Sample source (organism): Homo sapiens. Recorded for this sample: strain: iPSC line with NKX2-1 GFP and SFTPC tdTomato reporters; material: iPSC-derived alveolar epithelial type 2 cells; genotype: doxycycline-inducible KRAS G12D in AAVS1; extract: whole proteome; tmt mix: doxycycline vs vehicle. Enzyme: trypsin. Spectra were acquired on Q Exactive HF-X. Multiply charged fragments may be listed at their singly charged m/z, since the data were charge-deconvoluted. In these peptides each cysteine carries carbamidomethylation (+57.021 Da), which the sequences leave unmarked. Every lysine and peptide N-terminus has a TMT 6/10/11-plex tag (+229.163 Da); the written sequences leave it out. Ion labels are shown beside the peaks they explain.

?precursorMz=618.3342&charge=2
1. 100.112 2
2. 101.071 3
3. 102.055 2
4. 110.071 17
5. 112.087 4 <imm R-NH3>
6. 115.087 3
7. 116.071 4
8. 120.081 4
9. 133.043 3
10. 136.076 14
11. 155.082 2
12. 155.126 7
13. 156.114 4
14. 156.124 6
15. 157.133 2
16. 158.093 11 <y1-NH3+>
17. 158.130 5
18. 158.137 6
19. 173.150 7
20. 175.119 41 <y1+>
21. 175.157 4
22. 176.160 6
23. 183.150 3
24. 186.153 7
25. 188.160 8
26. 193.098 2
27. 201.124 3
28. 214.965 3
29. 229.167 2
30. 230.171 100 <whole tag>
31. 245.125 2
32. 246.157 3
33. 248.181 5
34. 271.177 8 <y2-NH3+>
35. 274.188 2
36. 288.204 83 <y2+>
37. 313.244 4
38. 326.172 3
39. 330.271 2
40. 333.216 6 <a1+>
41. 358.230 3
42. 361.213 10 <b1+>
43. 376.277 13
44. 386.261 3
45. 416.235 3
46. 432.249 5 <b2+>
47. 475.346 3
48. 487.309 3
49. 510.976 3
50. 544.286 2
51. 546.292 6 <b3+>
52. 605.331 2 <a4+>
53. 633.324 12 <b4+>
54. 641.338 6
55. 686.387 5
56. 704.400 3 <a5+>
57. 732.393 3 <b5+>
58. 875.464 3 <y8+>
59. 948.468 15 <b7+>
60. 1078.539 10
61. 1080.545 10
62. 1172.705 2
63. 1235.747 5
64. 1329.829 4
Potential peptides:
  MANSVTDLR - 99%
Modified residues: only the fixed ones
Elemental formula: C48[13C]4H91N14[15N]O17S
Intensity explained: 59%
Backbone bonds with an ion: 7 of 8
Protein: N-alpha-acetyltransferase 35, NatC auxiliary subunit (NAA35, Q5VZE5)
Species: Homo sapiens
Neutral mass: 1234.654 Da